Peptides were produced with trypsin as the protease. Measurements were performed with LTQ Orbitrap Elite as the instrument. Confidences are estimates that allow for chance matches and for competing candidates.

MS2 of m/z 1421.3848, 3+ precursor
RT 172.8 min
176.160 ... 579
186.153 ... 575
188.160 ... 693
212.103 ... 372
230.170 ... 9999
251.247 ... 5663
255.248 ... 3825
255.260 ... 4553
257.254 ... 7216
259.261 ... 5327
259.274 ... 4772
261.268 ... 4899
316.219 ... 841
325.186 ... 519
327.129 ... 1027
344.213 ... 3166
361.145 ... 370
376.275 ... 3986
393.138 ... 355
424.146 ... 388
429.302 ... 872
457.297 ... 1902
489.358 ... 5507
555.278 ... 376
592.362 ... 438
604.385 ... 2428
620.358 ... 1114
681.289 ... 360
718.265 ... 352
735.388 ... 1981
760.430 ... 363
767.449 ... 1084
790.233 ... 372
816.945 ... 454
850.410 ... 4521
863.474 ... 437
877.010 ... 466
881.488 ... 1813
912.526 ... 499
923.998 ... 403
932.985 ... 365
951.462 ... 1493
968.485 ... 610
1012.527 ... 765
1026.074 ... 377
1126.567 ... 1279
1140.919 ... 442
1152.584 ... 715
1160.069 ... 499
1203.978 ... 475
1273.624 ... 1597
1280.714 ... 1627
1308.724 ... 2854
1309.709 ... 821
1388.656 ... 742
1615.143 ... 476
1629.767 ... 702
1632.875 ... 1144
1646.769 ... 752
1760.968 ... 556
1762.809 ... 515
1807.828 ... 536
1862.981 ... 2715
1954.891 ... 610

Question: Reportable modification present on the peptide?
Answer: Yes, it carries a TMT 6/10/11-plex tag on the N-terminus, a TMT 6/10/11-plex tag on K7 and a TMT 6/10/11-plex tag on K31.

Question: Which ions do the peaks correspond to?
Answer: 376.275 (y1 +K[TMT6plex]), 489.358 (y2 +I), 604.385 (y3 +D), 767.449 (y4 +Y), 881.488 (y5 +N), 1012.527 (y6 +M), 1126.567 (y7 +N), 1273.624 (y8 +F), 1388.656 (y9 +D), 344.213 (b1 +[TMT6plex]-N), 457.297 (b2 +L), 620.358 (b3 +Y), 735.388 (b4 +D), 850.410 (b5 +D), 951.462 (b6 +T), 1308.724 (b7 +K[TMT6plex]), 1632.875 (b10 +PIN), 816.945 (b10^2), 1862.981 (b12 +TE), 863.474 (y5-H2O), 555.278 (y7-NH3^2), 1954.891 (y15-NH3), 316.219 (a1), 429.302 (a2), 592.362 (a3), 1280.714 (a7), 212.103 (internal-PN), 325.186 (internal-PIN), 327.129 (internal-DPN), 393.138 (internal-NYD), 230.170 (intact tag)

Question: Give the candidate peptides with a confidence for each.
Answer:
1. [TMT6plex]-NLYDDTK[TMT6plex]PINTELTVDPNDGSLDFNMNYDIK[TMT6plex] (very strong)

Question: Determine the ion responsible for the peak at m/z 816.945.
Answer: It is b10^2 at m/z 816.945: the first 10 residues (NLYDDTKPIN), charge 2+.

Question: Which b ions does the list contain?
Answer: b1, b2, b3, b4, b5, b6, b7, b10 and b12.

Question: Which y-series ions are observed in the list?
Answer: y1, y2, y3, y4, y5, y6, y7, y8 and y9.

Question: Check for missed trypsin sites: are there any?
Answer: None present.